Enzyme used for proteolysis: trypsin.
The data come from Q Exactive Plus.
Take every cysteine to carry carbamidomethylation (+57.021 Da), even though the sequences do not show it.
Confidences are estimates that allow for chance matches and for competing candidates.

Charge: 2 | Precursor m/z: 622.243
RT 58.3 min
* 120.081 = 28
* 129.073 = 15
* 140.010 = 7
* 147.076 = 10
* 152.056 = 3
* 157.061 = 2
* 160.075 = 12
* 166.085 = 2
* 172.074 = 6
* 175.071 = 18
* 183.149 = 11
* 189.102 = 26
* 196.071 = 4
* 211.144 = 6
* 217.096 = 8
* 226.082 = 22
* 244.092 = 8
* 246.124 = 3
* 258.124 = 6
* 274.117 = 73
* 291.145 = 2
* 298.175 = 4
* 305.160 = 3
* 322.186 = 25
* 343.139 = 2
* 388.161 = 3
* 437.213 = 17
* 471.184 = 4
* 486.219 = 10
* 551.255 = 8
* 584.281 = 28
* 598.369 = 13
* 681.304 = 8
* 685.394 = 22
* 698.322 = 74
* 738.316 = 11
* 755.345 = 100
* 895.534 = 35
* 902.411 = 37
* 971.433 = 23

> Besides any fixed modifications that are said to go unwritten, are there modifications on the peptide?
Yes. Present: phosphorylation on S3.

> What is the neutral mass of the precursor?
The calculation (m/z − 1.00728) × 2 returns 1242.471 Da.

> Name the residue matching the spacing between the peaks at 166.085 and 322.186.
The interval measures 156.101 and matches arginine (R), residue mass 156.101.

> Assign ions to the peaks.
120.081 is imm F; 147.076 is a2; 157.061 is b2-H2O; 166.085 is y1; 175.071 is b2; 244.092 is b3-H3PO4; 305.160 is y2-NH3; 322.186 is y2; 437.213 is y3; 486.219 is y8-H3PO4^2; 584.281 is y4; 698.322 is y5; 738.316 is y6-NH3; 755.345 is y6; 902.411 is y7; 971.433 is y8-H3PO4

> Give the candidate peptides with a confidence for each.
SSS[Phospho]FGNFDRF [0.99]

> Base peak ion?
Ion: y6. m/z: 755.345. Corresponds to the last 6 residues (GNFDRF), charge 1+.

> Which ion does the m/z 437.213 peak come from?
The peak at m/z 437.213 belongs to y3, i.e. the last 3 residues (DRF), charge 1+.

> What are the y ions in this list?
y1, y2, y3, y4, y5, y6 and y7.